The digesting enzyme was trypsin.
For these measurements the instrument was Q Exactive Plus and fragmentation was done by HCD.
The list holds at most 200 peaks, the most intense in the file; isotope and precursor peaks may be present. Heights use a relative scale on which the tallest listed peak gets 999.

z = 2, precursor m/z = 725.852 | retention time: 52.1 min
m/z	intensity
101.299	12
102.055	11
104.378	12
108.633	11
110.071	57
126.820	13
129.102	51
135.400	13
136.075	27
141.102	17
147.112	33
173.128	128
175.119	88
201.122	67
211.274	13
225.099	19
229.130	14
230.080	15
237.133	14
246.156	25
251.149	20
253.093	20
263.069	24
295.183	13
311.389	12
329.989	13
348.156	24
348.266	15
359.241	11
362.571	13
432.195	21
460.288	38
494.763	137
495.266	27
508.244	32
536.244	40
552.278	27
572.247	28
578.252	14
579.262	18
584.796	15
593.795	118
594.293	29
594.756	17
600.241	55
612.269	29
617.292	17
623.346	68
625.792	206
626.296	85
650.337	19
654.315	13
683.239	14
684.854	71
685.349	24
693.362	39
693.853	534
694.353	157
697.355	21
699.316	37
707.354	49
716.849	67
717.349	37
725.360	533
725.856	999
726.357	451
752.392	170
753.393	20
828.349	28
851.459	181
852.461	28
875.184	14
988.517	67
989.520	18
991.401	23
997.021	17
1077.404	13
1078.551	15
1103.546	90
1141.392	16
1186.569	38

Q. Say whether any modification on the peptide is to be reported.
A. Yes. Modification list: oxidation on M3.

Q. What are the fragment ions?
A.
175.12: y1 +R
246.16: y2 +A
359.24: y3 +I
460.29: y4 +T
623.35: y5 +Y
752.39: y6 +E
851.46: y7 +V
988.52: y8 +H
494.76: y8^2
1103.55: y9 +D
552.28: y9^2
625.79: y10^2 +M(ox)
201.12: b2 +SI
348.16: b3 +M(ox)
600.24: b5 +DH
699.32: b6 +V
828.35: b7 +E
991.40: b8 +Y
229.13: y2-NH3
593.80: y10-CH4SO^2
536.24: b5-CH4SO
173.13: a2
572.25: a5
693.85: parent-CH4SO^2
716.85: parent-H2O^2
225.10: int. DH-CO
237.13: int. HV
253.09: int. DH
263.07: int. M(ox)D
102.06: immonium E
110.07: immonium H
136.08: immonium Y
495.27: y8^2 M+1
594.29: y10-CH4SO^2 M+1
626.30: y10^2 M+1
694.35: parent-CH4SO^2 M+1
717.35: parent-H2O^2 M+1
753.39: y6 M+1
852.46: y7 M+1
989.52: y8 M+1

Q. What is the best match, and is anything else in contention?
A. SIM(ox)DHVEYTIAR [0.99]

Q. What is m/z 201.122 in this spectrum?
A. m/z 201.122 represents b2, namely the first 2 residues (SI), charge 1+.

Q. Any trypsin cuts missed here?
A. Zero missed sites.